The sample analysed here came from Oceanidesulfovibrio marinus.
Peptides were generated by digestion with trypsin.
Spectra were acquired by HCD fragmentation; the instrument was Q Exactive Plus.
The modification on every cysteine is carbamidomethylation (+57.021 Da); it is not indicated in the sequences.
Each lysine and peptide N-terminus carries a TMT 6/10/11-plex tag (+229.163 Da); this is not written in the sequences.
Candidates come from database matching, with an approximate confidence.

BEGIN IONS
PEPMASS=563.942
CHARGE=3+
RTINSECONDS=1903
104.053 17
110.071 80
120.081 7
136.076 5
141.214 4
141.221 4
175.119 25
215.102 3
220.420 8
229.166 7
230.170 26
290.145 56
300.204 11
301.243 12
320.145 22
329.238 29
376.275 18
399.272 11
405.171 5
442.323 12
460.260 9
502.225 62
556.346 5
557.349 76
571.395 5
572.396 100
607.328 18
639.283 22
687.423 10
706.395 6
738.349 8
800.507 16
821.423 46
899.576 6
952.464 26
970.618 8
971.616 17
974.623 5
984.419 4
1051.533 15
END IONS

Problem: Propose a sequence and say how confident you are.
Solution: TEFVDMVHPDDR
How sure: 99%

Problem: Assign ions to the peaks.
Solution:
175.119	y1
290.145	y2
405.171	y3
502.225	y4
639.283	y5
320.145	y5++
738.349	y6
984.419	y8
460.260	b2
607.328	b3
706.395	b4
821.423	b5
952.464	b6
1051.533	b7
215.102	VD internal
104.053	imm M
110.071	imm H
120.081	imm F
230.170	intact tag

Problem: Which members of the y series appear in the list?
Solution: y1, y2, y3, y4, y5, y6 and y8.